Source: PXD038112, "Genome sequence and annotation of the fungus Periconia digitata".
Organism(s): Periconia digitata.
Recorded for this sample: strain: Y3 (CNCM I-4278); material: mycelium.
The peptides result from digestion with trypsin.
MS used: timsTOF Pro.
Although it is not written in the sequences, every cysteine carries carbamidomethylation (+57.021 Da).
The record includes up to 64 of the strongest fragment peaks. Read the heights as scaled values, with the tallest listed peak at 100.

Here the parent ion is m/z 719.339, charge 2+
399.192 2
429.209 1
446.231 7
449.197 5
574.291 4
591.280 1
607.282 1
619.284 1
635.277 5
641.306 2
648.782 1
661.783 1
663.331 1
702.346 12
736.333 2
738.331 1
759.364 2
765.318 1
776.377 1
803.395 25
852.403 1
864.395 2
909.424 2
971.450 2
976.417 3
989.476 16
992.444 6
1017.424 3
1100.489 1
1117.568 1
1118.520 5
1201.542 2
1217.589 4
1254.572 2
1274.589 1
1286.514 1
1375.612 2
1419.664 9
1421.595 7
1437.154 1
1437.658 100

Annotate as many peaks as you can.
  446.231 y4
  574.291 y5
  702.346 y6
  803.395 y7
  989.476 y8
  1118.520 y9
  1217.589 y10
  1274.589 y11
  449.197 b4
  635.277 b5
  736.333 b6
  864.395 b7
  992.444 b8
  429.209 y4-NH3
  971.450 y8-H2O
  1100.489 y9-H2O
  607.282 a5
  1437.658 p

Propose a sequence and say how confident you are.
YGVEWTQQPSSR [high, 99%]

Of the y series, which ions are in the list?
y4, y5, y6, y7, y8, y9, y10 and y11.

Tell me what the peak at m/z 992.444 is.
m/z 992.444 is b8: the first 8 residues (YGVEWTQQ), charge 1+.

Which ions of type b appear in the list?
b4, b5, b6, b7 and b8.

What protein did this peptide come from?
BRO domain-containing protein 1 (PDIGIT_LOCUS10286, A0A9W4XX71), residues 490 to 501.